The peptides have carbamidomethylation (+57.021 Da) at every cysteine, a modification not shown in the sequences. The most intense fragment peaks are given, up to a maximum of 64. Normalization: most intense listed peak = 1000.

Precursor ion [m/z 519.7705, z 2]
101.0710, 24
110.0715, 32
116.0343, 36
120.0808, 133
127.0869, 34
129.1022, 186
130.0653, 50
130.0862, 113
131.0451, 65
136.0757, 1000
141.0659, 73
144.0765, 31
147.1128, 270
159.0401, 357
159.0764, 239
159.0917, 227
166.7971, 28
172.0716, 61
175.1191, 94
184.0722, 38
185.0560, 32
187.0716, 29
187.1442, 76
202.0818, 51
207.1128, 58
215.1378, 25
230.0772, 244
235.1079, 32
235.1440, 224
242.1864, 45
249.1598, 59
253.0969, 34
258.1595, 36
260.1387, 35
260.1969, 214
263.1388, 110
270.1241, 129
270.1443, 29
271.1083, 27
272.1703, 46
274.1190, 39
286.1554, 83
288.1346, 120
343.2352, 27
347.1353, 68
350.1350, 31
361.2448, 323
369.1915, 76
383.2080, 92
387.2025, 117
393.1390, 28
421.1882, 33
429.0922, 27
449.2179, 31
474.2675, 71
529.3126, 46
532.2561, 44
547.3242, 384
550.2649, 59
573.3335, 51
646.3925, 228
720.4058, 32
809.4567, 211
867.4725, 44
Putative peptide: [Carbamyl]-N[Deamidated]AYVWTLK (confidence 0.99)
PTMs: carbamylation on the N-terminus and deamidation on N1
Molecular formula: C49H71N11O14
Precursor mass error: +7.9 ppm
Backbone bonds with an ion: 7 of 7
Taxon: Homo sapiens
Observed mass: 1037.526 Da
What each peak is: 129.1022 (y_1-H2O) | 130.0862 (y_1-NH3) | 131.0451 (a_1) | 136.0757 (immonium Y) | 147.1128 (y_1) | 159.0401 (b_1) | 159.0917 (immonium W) | 187.1442 (TL-CO internal) | 202.0818 (a_2) | 207.1128 (AY-CO internal) | 215.1378 (TL internal) | 230.0772 (b_2) | 235.1079 (AY internal) | 235.1440 (YV-CO internal) | 242.1864 (y_2-H2O) | 258.1595 (VW-CO internal) | 260.1387 (WT-CO internal) | 260.1969 (y_2) | 263.1388 (YV internal) | 270.1241 (WT-H2O internal) | 286.1554 (VW internal) | 288.1346 (WT internal) | 343.2352 (y_3-H2O) | 361.2448 (y_3) | 369.1915 (VWT-H2O internal) | 387.2025 (VWT internal) | 393.1390 (b_3) | 449.2179 (YVW internal) | 529.3126 (y_4-H2O) | 547.3242 (y_4) | 550.2649 (YVWT internal) | 646.3925 (y_5) | 809.4567 (y_6)

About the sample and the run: Organism(s): Homo sapiens. Sample conditions: clinical group: histologically normal; time: adult; material: CD4+ T cells; extract: basic reversed-phase peptide fractionation; method: basic reversed-phase fractionation, LTQ Orbitrap Velos; fraction: 11. Cleaved with trypsin. MS/MS fragmentation: HCD.